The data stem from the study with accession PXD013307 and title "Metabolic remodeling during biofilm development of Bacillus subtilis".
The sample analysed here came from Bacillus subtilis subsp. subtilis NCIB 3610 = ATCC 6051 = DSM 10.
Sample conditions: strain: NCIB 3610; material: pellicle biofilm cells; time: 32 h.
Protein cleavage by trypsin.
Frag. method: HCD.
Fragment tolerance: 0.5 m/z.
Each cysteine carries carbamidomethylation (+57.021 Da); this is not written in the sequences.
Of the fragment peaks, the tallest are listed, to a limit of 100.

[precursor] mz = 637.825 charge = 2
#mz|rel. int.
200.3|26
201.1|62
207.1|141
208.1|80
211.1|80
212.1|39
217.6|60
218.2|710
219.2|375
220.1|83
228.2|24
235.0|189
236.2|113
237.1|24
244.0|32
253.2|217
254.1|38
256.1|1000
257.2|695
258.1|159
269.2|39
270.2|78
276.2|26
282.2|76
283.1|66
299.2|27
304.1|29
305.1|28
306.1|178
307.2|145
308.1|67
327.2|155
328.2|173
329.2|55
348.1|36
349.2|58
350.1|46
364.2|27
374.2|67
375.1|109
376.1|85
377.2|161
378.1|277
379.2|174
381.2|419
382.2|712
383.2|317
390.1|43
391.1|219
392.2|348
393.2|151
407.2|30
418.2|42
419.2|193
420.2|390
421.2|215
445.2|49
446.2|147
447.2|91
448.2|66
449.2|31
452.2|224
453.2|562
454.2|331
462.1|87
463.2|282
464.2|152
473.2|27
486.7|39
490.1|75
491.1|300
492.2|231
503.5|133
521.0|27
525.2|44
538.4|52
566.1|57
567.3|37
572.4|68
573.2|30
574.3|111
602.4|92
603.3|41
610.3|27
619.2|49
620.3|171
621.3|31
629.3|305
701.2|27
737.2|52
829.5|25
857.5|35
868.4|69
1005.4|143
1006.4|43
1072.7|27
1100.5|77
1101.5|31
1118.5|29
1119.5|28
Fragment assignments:
m/z 253.2: b2-NH3
m/z 270.2: b2
m/z 304.1: y2
m/z 390.1: b3-NH3
m/z 407.2: b3
m/z 418.2: y3
m/z 503.5: y8++
m/z 538.4: b4
m/z 574.3: y5
m/z 629.3: parent-H2O++
m/z 857.5: b7
m/z 868.4: y7
m/z 1005.4: y8
m/z 1006.4: y8 13C
m/z 1100.5: b9
m/z 1101.5: b9 13C
Peptide call: LRHMYGVNER
Confidence: fairly high
Modifications: none
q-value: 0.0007
Protein: Small ribosomal subunit protein uS4 (rpsD, P21466)
Protein positions: 57-66
Species: Bacillus subtilis
Neutral mass: 1273.635 Da
Order taken from the database: L1-R2, G6-V7